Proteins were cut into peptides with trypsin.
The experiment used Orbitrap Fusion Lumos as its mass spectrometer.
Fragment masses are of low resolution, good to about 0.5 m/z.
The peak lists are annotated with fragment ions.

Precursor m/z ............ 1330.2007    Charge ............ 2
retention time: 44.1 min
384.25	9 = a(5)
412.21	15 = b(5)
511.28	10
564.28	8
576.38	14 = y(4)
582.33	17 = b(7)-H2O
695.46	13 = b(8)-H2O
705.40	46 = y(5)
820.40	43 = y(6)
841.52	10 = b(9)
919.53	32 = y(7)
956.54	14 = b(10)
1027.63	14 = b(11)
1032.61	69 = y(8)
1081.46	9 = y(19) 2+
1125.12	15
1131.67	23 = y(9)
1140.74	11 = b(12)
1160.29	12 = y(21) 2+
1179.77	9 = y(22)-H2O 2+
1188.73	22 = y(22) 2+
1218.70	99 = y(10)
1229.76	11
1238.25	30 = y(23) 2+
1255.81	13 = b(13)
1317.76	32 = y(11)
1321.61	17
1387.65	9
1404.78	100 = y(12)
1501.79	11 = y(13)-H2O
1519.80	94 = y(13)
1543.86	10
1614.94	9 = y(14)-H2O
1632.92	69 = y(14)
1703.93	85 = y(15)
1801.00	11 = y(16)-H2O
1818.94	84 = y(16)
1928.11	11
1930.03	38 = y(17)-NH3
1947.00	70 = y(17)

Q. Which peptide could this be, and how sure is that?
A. AIVGASTLQDALDSVSVLVDEC[+57.0215]KIR (firm)

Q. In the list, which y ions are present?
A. y4, y5, y6, y7, y8, y9, y10, y11, y12, y13, y14, y15, y16, y17, y19, y21, y22 and y23.

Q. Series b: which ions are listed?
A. b5, b9, b10, b11, b12 and b13.